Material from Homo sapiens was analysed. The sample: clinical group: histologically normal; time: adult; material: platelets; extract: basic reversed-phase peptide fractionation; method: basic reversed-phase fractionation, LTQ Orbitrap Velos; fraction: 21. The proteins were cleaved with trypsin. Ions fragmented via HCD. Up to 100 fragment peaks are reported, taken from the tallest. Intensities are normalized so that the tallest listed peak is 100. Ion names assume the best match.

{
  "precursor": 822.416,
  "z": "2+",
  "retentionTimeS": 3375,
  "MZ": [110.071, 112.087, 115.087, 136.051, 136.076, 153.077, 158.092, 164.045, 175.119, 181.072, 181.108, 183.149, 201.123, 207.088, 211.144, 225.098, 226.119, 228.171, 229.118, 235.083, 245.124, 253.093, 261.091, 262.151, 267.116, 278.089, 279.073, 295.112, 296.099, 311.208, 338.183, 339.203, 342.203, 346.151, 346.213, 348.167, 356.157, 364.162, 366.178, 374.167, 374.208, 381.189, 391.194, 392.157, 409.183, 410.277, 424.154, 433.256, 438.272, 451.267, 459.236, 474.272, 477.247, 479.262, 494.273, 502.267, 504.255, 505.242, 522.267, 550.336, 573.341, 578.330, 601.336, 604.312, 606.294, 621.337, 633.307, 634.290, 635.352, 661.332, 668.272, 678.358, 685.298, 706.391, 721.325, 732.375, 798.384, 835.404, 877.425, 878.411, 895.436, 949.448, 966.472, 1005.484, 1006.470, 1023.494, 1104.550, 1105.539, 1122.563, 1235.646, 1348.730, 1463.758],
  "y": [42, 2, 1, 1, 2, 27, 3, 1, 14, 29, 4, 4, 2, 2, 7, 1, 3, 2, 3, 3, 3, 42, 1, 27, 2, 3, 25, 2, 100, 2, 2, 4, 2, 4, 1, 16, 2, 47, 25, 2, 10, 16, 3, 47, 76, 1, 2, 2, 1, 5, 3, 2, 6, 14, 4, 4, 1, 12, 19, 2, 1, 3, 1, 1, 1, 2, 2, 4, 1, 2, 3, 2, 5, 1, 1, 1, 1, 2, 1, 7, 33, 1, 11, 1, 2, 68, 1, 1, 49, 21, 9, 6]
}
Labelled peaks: y1 175.119; y2 262.151; y3 391.194; y5 685.298; y6 798.384; y7 895.436; y8 966.472; y9 1023.494; y10 1122.563; y11 1235.646; y12 1348.730; y13 1463.758; b1 181.072; b2 296.099; b3 409.183; b4 522.267; b5 621.337; b6 678.358; y1-17 158.092; y2-17 245.124; y3-17 374.167; y5-17 668.272; y7-18 877.425; y7-17 878.411; y8-17 949.448; y9-18 1005.484; y9-17 1006.470; y10-18 1104.550; y10-17 1105.539; b2-18 278.089; b4-18 504.255; a1 153.077; a3 381.189; a4 494.273; int PL-28 183.149; int DL-28 201.123; int PL 211.144; int GAP 226.119; int DL 229.118; int ME 261.091; int YM-28 267.116; int YM 295.112; int GAPL 339.203; int DLL 342.203; int PLY 374.208; int YME 424.154; int PLYME 634.290; int PLYMES 721.325; Imm-H 110.071; Imm-R-17 112.087; Imm-Y 136.076
Best match: [+43.0058]-HDLLVGAPLYMESR 99%
PTMs: carbamylation on the N-terminus | Intensity explained: 69%